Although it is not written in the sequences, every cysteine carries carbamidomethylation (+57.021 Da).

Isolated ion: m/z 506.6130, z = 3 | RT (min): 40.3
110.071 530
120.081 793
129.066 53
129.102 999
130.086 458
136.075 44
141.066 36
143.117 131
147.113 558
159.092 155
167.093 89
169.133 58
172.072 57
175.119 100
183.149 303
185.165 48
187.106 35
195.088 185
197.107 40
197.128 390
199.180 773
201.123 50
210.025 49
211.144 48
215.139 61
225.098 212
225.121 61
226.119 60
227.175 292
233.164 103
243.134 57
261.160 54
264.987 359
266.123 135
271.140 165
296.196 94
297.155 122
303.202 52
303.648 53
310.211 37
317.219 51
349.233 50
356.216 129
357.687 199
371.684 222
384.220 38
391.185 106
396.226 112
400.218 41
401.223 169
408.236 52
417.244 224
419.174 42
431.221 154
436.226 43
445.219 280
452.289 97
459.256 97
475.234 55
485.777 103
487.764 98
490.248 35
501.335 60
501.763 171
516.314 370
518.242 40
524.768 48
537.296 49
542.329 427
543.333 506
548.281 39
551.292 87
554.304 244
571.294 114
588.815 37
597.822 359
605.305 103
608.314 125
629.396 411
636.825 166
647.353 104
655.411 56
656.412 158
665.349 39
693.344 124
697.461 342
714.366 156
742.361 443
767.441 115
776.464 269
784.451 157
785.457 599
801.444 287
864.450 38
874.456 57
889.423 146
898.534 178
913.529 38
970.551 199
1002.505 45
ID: [Gln->pyro-Glu]-QLVSHGHFLVNGVK
Certainty: confident, 99%
Formula: C70H108N20O18
Precursor mass error: +1.4 ppm
Cleavages seen: 12 of 13
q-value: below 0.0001
Organism: Amycolatopsis mediterranei
Residues whose order the peaks leave open: Q1-L2
Peaks accounted for: 129.102 y1-H2O, 120.081 Imm-F, 147.113 y1, 110.071 Imm-H, 130.086 y1-NH3, 742.361 b7, 629.396 y6, 197.128 a2, 516.314 y5, 597.822 y11^2, 445.219 b8^2, 776.464 y7, 554.304 y10^2, 417.244 y4, 371.684 b7^2, 225.098 internal-SH, 970.551 y9, 195.088 internal-HG, 501.763 b9^2, 636.825 b12^2, 271.140 internal-VNG, 714.366 a7, 889.423 b8, 608.314 b11^2, 647.353 y12^2, 233.164 internal-FL-CO, 605.305 b6, 485.777 y9^2, 296.196 a3, 167.093 internal-HG-CO, 551.292 b10^2, 225.121 b2, 172.072 internal-NG, 261.160 internal-FL, 303.202 y3, 1002.505 b9, 419.174 internal-SHGH, 400.218 y4-NH3, 548.281 b5, 913.529 y8, 384.220 internal-LVNG, 588.815 y11-H2O^2, 187.106 internal-VS
Looks chimeric with: LLEIPQAVK, charge 2, m/z 505.82; its peaks: 227.175 b2, 317.219 y3, 356.216 b3, 542.329 y5, 655.411 y6, 784.451 y7

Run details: Biological source: Amycolatopsis mediterranei S699. Sample conditions: material: cells. Peptides were generated by digestion with trypsin. MS instrument: Q Exactive.